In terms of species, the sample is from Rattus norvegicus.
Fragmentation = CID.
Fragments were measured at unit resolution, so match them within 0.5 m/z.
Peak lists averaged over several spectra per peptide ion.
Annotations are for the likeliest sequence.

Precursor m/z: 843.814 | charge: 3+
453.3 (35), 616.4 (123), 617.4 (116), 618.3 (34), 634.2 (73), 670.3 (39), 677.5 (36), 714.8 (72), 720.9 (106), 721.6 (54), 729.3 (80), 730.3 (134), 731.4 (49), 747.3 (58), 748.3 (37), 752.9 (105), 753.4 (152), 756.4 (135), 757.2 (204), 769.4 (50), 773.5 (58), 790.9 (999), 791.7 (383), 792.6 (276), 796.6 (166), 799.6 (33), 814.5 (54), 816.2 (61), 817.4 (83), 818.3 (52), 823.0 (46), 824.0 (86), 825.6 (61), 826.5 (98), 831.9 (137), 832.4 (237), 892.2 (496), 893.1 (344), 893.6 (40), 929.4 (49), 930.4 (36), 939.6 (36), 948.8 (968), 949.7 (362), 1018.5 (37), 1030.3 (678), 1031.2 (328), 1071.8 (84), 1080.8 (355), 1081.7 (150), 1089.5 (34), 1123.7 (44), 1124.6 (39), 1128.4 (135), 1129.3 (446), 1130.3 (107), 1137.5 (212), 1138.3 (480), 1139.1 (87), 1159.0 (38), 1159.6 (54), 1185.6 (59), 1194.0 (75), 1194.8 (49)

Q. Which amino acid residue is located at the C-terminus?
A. K, lysine.

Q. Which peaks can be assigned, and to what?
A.
y6 670.3
y7 +V 769.4
y9 +VA 939.6
y13++ 677.5
y15++ +AS 756.4
y18++ +SLA 892.2
y19++ +L 948.8
y20++ +Y 1030.3
y21++ +T 1080.8
y22++ +N 1137.5
b6 634.2
b10 1018.5
b11 +A 1089.5
b5-H2O 453.3
b6-H2O 616.4
b7-H2O 729.3
b7-NH3 730.3
b8-NH3 817.4
y14++ or y21+++ 720.9
b7-NH3 M+1 731.4
b8-NH3 M+1 818.3

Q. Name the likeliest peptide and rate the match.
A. AALNTYLSLAASVLTTVAVSSVIHK
Certainty: 0.99

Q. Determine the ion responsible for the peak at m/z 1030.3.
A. m/z 1030.3 is assigned as y20++, that is, the last 20 residues (YLSLAASVLTTVAVSSVIHK), charge 2+.

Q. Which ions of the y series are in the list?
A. y6, y7, y9, y13, y15, y18, y19, y20, y21 and y22.

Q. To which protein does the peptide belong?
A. Ammonium transporter Rh type C (Rhcg, Q7TNN9), residues 250 to 274.

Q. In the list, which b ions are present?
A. b6, b10 and b11.